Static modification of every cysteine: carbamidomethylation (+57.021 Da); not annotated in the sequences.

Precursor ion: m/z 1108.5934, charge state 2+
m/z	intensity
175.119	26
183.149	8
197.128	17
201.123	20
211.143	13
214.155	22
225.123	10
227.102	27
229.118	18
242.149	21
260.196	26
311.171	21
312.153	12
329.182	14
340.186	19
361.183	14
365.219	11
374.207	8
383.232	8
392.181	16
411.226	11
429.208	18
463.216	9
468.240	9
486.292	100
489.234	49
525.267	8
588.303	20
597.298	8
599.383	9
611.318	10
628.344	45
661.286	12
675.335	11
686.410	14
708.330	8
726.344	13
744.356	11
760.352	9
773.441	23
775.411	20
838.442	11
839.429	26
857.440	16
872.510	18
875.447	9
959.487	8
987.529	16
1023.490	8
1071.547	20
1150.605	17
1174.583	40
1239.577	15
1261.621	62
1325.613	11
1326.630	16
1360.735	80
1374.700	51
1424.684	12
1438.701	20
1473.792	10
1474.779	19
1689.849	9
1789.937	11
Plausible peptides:
1. QLSVGGSNLPLYDVSSLPEIK 0.99
PTMs: none
Matched intensity: 55%
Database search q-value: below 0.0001
Taxon: Schistosoma mansoni
Observed mass: 2215.172 Da
Peak annotations: LP-28 internal = 183.149, LS internal = 201.123, LP internal = 211.143, a2 = 214.155, b2-17 = 225.123, PE internal = 227.102, b2 = 242.149, y2 = 260.196, b3-18 = 311.171, b3-17 = 312.153, b3 = 329.182, LPE internal = 340.186, PLY internal = 374.207, LYD internal = 392.181, b4-17 = 411.226, b5-17 = 468.240, y4 = 486.292, PLYD internal = 489.234, b6-17 = 525.267, PLYDV internal = 588.303, y5 = 599.383, b7-18 = 611.318, PLYDVS internal = 675.335, y6 = 686.410, b8-17 = 726.344, y7 = 773.441, b9-18 = 838.442, b9-17 = 839.429, y8 = 872.510, y9 = 987.529, y10 = 1150.605, y12 = 1360.735

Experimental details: The origin of the sample is Schistosoma mansoni. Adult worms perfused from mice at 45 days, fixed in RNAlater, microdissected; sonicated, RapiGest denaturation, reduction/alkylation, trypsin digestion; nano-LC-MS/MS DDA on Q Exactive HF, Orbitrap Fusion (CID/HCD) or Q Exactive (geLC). Conditions of this sample: material: male head; time: adult, 45 days after mouse infection; sex: male. The sample was digested using trypsin.